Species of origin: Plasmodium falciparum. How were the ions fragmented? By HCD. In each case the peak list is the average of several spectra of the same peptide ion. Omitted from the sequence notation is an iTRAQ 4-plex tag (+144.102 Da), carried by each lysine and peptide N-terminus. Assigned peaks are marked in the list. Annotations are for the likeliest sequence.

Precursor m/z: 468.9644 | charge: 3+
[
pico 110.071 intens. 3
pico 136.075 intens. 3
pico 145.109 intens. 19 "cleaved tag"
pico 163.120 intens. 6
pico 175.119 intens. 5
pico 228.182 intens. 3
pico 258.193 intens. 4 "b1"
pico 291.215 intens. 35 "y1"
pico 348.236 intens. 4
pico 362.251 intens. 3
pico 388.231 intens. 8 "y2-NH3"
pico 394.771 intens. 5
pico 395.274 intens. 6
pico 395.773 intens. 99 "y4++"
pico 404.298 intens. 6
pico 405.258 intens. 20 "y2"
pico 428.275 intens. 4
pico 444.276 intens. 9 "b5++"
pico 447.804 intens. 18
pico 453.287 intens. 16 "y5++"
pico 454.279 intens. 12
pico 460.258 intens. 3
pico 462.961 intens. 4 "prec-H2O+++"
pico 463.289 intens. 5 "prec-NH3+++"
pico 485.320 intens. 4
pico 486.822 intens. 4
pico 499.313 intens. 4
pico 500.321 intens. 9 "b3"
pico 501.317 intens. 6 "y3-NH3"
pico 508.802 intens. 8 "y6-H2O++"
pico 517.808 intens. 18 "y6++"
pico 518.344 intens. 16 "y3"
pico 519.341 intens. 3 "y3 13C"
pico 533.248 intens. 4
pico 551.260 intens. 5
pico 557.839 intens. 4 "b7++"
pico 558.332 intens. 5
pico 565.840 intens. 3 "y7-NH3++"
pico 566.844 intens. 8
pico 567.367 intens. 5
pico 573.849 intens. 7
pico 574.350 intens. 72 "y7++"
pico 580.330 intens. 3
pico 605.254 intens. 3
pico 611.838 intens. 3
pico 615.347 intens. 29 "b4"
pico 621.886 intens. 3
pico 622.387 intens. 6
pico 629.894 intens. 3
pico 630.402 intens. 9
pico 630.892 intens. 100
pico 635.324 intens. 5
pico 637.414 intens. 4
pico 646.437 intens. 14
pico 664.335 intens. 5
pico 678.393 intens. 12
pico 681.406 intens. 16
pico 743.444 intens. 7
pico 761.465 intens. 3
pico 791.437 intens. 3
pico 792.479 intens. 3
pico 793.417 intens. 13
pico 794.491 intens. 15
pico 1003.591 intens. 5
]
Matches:
#1 ILEDKINK (very strong, 99%)
Formula: C55[13C]9H113N14[15N]3O17
Bonds covered: 7 of 7